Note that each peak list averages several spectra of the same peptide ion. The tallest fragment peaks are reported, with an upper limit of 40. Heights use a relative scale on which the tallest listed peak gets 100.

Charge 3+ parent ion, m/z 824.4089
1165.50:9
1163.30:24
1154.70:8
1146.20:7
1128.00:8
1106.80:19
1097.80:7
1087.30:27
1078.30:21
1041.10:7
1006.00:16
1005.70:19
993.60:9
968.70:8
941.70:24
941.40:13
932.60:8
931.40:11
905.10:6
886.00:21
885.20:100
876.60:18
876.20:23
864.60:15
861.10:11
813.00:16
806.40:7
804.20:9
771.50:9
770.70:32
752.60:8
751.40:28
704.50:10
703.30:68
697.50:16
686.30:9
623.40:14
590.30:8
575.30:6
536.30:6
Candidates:
1. AQVYQIDLM(+15.99)NNGDEIQSYLLK (confidence 0.99)
Modifications: oxidation on M9; Theoretical neutral mass: 2470.2050 Da; Cleavages seen: 13 of 20; Protein: Glutaredoxin-1 (grx1, O36032)
Fragment matches:
536.30: y4
590.30: b5
623.40: y5
686.30: b6-NH3
697.50: y12^2+
703.30: b6
751.40: y6
752.60: y6 isotope
770.70: y13^2+
804.20: b14^2+
861.10: b15^2+
864.60: y7
885.20: y15^2+
931.40: b8
932.60: b8 isotope
941.70: y16^2+
968.70: b17^2+
993.60: y8
1005.70: y17^2+
1041.10: b18-H2O^2+
1087.30: y18^2+
1163.30: b20^2+
1165.50: y10

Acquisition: Species: Schizosaccharomyces pombe. Ions fragmented via CID. Fragment masses are of low resolution, good to about 0.5 m/z.